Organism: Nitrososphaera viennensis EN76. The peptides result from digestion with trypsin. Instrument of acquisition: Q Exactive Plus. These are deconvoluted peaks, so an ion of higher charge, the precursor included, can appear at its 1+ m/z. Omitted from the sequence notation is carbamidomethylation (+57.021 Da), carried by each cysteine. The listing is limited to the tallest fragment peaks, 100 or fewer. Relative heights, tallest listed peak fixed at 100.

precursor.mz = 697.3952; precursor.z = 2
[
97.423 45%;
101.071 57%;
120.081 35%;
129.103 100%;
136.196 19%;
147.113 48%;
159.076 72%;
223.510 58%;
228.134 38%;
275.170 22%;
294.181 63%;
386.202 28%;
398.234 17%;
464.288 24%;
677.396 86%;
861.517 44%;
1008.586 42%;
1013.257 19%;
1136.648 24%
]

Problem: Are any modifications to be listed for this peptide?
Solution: No, there is none to report.

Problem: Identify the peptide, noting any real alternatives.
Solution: TGVQFAINVAVFK (99%)

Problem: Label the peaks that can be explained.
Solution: 147.113 is y1, 294.181 is y2, 464.288 is y4, 677.396 is y6, 861.517 is y8, 1008.586 is y9, 1136.648 is y10, 159.076 is b2, 386.202 is b4, 129.103 is y1-H2O, 228.134 is int(VQ), 101.071 is immonium Q, 120.081 is immonium F